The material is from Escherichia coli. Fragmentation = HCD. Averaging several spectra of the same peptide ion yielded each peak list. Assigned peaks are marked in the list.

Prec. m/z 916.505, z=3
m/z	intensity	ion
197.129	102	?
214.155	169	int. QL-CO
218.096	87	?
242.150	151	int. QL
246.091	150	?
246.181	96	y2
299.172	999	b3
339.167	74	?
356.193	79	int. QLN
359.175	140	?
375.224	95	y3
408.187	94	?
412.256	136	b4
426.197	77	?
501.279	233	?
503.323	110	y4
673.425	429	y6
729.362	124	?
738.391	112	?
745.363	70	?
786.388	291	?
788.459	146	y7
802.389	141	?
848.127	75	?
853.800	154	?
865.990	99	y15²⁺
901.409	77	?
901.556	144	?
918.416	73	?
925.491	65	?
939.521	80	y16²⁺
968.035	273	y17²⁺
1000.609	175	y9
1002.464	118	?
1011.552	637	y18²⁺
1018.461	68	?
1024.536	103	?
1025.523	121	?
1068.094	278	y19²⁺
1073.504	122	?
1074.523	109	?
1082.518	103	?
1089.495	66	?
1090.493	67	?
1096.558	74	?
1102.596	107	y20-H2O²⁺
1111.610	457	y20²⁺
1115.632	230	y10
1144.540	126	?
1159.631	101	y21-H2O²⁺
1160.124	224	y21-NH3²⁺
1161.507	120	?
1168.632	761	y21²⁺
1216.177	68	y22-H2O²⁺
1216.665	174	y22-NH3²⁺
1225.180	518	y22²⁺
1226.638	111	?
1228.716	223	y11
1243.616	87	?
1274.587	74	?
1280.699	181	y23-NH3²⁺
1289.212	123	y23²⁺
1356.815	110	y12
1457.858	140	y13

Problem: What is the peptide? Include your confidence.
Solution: AVQLNSLSGFC[Carbamidomethyl]LTKLDVLDGLKEVK
Confidence: high

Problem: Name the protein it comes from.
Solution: Adenylosuccinate synthetase (purA, P0A7D4), residues 319 to 343.

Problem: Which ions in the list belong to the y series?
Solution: y2, y3, y4, y6, y7, y9, y10, y11, y12, y13, y15, y16, y17, y18, y19, y20, y21, y22 and y23.

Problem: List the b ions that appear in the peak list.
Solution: b3 and b4.